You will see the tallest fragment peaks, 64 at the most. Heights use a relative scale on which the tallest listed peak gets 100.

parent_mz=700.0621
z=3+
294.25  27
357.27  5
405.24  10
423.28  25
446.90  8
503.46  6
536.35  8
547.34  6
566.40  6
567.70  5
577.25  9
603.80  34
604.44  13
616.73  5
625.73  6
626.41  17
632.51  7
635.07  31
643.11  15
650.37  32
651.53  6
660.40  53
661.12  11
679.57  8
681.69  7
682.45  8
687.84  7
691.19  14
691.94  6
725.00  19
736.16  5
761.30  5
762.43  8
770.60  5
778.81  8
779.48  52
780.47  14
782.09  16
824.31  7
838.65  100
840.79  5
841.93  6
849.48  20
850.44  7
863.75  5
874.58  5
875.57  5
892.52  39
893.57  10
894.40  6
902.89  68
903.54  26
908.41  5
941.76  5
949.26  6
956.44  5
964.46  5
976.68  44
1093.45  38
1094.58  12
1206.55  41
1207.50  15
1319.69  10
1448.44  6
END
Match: IPLEIIGIDELLENIEFK
Reliability: 99%
Modified residues: none; Elemental formula: C98H160N20O30; Calculated mass: 2097.1609 Da; Precursor mass error: +1.7 ppm; Matched intensity: 74%; Order not shown by the fragments: I1-I5, G7-I8
Peak labels: 294.25 y2, 423.28 y3, 536.35 y4, 650.37 y5, 779.48 y6, 892.52 y7, 446.90 y7 2+, 503.46 y8 2+, 567.70 y9 2+, 566.40 b5, 679.57 b6, 849.48 b8, 964.46 b9, 1093.45 b10, 547.34 b10 2+, 1206.55 b11, 603.80 b11 2+, 1319.69 b12, 660.40 b12 2+, 725.00 b13 2+, 782.09 b14 2+, 838.65 b15 2+, 902.89 b16 2+, 976.68 b17 2+, 405.24 y3-H2O, 632.51 y5-H2O, 762.43 y6-NH3, 874.58 y7-H2O, 651.53 y5 isotope, 780.47 y6 isotope, 850.44 b8 isotope, 893.57 y7 isotope, 1094.58 b10 isotope, 1207.50 b11 isotope

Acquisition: Species in the dataset: Bathymodiolus thermophilus and Bathymodiolus azoricus. Sample details: material: gill tissue. Digest: trypsin. Fragment masses are of low resolution, good to about 0.5 m/z.